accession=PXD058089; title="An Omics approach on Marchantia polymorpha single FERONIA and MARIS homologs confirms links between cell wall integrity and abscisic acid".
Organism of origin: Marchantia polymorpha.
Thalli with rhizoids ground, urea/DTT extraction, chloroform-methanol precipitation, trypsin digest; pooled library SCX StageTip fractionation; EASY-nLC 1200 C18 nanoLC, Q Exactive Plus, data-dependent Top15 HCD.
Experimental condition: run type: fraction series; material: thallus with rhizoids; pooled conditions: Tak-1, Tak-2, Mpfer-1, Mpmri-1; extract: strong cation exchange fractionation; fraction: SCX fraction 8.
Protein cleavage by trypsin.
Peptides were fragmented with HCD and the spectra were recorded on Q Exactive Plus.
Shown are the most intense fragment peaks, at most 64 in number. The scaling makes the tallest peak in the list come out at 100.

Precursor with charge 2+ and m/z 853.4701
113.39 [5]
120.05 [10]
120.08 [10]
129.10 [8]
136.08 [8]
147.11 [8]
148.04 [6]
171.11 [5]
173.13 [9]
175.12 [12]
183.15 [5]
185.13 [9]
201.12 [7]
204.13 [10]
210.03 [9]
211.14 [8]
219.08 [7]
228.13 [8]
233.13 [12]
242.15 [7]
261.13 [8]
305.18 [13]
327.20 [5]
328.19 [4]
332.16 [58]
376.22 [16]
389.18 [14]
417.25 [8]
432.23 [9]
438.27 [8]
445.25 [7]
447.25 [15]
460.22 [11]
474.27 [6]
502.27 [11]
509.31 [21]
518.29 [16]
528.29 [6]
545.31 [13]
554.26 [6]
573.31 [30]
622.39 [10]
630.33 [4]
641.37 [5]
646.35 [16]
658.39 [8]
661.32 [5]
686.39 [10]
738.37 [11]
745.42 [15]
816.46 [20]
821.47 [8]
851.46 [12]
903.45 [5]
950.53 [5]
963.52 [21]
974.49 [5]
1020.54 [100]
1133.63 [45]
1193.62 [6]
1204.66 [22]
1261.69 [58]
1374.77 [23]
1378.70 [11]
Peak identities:
  147.11 y1+ +K
  204.13 y2+ +G
  305.18 y3+ +T
  376.22 y4+ +A
  447.25 y5+ +A
  518.29 y6+ +A
  646.35 y7+ +Q
  745.42 y8+ +V
  816.46 y9+ +A
  963.52 y10+ +F
  1020.54 y11+ +G
  1133.63 y12+ +L
  1204.66 y13+ +A
  1261.69 y14+ +G
  1374.77 y15+ +I
  185.13 b2+ +LA
  332.16 b3+ +M(ox)
  445.25 b4+ +I
  502.27 b5+ +G
  573.31 b6+ +A
  686.39 b7+ +L
  129.10 y1-H2O+
  438.27 b5-CH4SO+
  509.31 b6-CH4SO+
  622.39 b7-CH4SO+
  417.25 a4+
  545.31 a6+
  658.39 a7+
  821.47 parent-CH4SO++
  171.11 int(IG)
  219.08 int(AM(ox))
  228.13 int(VQ)
  233.13 int(M(ox)I-CO)
  242.15 int(IGA)
  261.13 int(M(ox)I)
  389.18 int(AM(ox)IG)
  120.08 imm F
Candidate peptides:
1) LAM(ox)IGALGFAVQAAATGK, almost certain, 99%
PTMs: oxidation on M3; Chemical formula: C76H128N20O22S; Intensity explained: 78%; Bond coverage: 16 of 17; Organism: Marchantia polymorpha; Measured neutral mass: 1704.926 Da